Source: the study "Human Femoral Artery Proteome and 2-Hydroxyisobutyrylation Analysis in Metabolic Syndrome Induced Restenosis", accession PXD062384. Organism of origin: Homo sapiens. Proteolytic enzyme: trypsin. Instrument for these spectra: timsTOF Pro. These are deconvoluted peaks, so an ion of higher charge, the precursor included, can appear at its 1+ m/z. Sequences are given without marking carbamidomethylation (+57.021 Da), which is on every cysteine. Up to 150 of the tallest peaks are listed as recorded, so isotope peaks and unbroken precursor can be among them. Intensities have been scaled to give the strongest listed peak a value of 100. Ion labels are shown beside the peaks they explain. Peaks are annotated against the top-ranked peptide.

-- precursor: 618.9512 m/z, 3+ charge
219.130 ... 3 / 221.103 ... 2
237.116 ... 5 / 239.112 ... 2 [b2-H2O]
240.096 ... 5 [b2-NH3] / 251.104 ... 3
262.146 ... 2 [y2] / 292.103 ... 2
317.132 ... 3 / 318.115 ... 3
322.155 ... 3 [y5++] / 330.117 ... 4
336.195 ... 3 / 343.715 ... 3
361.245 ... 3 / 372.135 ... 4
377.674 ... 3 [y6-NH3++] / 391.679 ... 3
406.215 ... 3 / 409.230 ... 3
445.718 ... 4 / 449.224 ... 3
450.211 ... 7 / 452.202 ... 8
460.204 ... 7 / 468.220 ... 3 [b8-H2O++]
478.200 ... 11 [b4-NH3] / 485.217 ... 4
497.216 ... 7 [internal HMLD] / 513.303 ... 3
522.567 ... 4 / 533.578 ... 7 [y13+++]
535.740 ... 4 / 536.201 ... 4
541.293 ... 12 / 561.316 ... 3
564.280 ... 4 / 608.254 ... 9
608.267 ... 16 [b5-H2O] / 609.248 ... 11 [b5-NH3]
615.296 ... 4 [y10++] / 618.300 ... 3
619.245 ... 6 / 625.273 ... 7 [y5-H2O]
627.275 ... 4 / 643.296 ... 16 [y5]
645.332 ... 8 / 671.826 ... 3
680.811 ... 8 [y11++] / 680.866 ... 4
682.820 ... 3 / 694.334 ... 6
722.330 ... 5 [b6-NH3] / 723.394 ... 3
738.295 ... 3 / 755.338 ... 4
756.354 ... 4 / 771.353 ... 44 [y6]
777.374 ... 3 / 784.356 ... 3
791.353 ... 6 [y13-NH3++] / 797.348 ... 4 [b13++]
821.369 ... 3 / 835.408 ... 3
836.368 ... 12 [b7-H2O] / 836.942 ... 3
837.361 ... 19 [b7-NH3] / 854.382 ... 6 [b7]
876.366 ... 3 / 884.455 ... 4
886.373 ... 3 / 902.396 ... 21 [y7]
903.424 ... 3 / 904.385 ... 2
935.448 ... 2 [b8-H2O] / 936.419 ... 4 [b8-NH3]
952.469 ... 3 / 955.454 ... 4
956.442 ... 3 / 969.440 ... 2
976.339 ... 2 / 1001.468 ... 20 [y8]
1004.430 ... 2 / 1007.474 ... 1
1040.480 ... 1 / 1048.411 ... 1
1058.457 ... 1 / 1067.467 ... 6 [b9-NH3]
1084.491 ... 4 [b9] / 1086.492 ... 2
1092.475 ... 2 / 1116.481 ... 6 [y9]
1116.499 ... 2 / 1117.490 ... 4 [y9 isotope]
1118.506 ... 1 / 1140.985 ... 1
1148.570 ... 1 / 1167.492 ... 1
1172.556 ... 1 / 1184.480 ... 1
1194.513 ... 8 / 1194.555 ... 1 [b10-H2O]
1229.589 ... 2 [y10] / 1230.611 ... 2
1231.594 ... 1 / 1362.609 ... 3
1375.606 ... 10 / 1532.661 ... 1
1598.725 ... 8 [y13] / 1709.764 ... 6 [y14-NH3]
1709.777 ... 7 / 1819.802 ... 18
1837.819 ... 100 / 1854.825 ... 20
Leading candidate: QQTHMLDVMQD[Dehydrated]HFSR
Match probability: 0.80
Next best: QQTHMLDVMQDHFS[Dehydrated]R, probability 0.05
The doubt is over which residue is modified.
Source protein: Clusterin (CLU, P10909); Position in protein: 168-182; Organism: Homo sapiens; Measured neutral mass: 1853.832 Da